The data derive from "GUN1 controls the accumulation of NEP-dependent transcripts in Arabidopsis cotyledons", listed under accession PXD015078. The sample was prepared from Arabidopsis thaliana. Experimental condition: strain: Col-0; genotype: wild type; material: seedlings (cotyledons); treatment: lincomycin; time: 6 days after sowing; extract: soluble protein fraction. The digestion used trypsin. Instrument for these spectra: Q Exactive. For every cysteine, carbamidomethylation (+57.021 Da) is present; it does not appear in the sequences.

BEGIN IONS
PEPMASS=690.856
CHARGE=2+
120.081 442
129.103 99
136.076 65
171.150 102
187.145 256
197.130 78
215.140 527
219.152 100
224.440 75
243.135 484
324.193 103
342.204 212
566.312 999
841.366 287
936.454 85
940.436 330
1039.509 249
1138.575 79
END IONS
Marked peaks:
120.081,imm(F)
215.140,a_2
243.135,b_2
324.193,b_3-H2O
342.204,b_3
566.312,y_4
841.366,y_6
940.436,y_7
1039.509,y_8
1138.575,y_9
Suggested sequence: EIVVVCDPFFR
Match probability: 99%
Runners-up: none
Intensity explained: 81%
Backbone bonds with an ion: 5 of 10